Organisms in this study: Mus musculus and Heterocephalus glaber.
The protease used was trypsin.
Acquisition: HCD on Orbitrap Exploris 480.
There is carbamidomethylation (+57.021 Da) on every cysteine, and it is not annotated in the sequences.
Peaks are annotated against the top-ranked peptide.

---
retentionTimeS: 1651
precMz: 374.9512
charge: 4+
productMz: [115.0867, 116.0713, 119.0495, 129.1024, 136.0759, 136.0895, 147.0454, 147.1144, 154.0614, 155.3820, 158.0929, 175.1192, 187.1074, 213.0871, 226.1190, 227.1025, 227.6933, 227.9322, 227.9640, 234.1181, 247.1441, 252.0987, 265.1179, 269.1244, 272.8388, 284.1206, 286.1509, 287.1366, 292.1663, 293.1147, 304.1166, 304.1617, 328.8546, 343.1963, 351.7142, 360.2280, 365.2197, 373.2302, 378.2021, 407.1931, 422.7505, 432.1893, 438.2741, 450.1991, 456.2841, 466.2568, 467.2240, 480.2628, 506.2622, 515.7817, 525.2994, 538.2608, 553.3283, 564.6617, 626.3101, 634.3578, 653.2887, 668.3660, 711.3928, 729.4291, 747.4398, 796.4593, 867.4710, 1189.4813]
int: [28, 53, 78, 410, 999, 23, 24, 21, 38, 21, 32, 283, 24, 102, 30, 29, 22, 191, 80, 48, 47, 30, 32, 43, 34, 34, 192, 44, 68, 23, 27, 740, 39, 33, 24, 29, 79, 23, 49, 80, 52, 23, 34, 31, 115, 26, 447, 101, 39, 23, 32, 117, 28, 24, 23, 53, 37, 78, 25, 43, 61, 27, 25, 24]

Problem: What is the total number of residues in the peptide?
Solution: 12 residues long.

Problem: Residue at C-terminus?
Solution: Arginine (R).

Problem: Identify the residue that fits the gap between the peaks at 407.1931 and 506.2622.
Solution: The spacing of 99.0691 matches valine (V), whose residue mass is 99.0684.

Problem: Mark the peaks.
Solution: imm Y at 136.0759, y(1)-NH3 at 158.0929, y(1) at 175.1192, internal-PD at 213.0871, y(3)^2 at 234.1181, internal-YE-CO at 265.1179, y(2)-H2O at 286.1509, y(2)-NH3 at 287.1366, b(2) at 292.1663, internal-YE at 293.1147, y(2) at 304.1617, internal-KDV at 343.1963, b(6)-H2O^2 at 365.2197, b(3) at 407.1931, b(7)^2 at 422.7505, y(3)-NH3 at 450.1991, internal-DVKL at 456.2841, y(3) at 467.2240, b(8)^2 at 480.2628, b(4) at 506.2622, b(9)^2 at 515.7817, y(4) at 538.2608, b(5) at 634.3578, y(5) at 653.2887, b(6)-H2O at 729.4291, b(6) at 747.4398

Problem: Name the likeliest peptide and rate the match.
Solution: YKDVKLPDAYER (high, 98%)

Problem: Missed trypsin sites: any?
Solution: The chain stayed uncut after K2 and K5, which makes 2.

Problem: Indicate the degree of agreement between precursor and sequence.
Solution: The error is +5.7 ppm relative to the theoretical m/z of 374.9490.